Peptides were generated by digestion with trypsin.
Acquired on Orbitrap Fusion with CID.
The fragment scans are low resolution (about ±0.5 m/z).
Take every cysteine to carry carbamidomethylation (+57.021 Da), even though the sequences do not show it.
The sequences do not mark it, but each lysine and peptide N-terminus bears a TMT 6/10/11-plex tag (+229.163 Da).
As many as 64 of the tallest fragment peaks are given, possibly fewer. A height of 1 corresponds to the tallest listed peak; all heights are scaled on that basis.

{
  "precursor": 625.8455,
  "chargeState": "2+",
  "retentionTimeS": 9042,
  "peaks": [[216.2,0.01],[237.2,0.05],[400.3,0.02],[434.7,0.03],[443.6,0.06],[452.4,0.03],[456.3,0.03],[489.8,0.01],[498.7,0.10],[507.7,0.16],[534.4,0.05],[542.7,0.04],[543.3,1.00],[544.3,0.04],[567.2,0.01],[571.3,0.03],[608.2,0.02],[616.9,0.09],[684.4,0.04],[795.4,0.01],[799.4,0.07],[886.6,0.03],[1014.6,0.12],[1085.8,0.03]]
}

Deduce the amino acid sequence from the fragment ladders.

The precursor ion (m/z 625.8455, charge 2+) has a neutral mass of 1249.676 Da.

y ions read from the C-terminal end; the starting point is water plus a proton (19.018):
y2 237.2: +218.2 = tentatively A + F, or A + M(+15.99), or M + S, order unknown
y4 452.4: +215.2 = tentatively N + T, or Q + S, order unknown
y ion 795.4: +343.0 = an unresolved gap
MH+ minus the last y ion: 455.3 = tentatively E + P, or L/I + L/I, after taking off the terminal +229.16, order unknown

From the N-terminus, the b series, with one proton (1.007) as its origin:
b2 456.3: +455.3 = tentatively E + P, or L/I + L/I, after taking off the terminal +229.16, order unknown
b3 571.3: +115.0 = D
b4 684.4: +113.1 = L/I
b5 799.4: +115.0 = D
b6 886.6: +87.2 = S
b7 1014.6: +128.0 = Q
b8 1085.8: +71.2 = A
From the last b ion to the whole peptide (MH+ - H2O): 146.9 = F

Result: [455.3 Da]DLDSQAF, incomplete where a mass is shown. Each L may be isoleucine.

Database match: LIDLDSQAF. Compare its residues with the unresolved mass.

Gap 455.3 -> (tmt)-LI (455.331)
The whole peptide comes to 1249.676 Da, against 1249.676 measured.

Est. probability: 99%
Annotated peaks:
237.2 y_2
452.4 y_4
456.3 b_2
543.3 a_3
571.3 b_3
616.9 parent-H2O^2+
684.4 b_4
795.4 y_7
799.4 b_5
886.6 b_6
1014.6 b_7
1085.8 b_8